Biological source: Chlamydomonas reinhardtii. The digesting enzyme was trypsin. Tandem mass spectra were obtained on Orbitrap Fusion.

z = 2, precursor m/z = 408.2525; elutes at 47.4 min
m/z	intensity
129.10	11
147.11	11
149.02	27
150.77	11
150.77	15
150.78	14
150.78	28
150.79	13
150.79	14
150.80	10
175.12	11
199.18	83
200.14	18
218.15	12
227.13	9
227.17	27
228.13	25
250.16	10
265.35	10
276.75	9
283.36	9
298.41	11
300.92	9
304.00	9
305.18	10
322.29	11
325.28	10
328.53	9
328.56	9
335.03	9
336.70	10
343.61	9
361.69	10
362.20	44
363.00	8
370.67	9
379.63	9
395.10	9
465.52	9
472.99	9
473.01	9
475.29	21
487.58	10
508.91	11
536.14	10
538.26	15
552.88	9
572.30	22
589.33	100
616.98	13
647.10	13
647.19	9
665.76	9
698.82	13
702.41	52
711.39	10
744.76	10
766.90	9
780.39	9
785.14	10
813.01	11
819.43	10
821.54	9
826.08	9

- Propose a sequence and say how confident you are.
  IINLGSAK 0.99

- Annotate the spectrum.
  y1 +K 147.11
y2 +A 218.15
y3 +S 305.18
y4 +G 362.20
y5 +L 475.29
y6 +N 589.33
y7 +I 702.41
b2 +II 227.17
y1-H2O 129.10
y2-H2O 200.14
y6-NH3 572.30
a2 199.18

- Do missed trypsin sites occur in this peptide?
  No site was missed.

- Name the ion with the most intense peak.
  For m/z 589.33, the assignment is y6: the last 6 residues (NLGSAK), charge 1+.

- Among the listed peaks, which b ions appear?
  b2.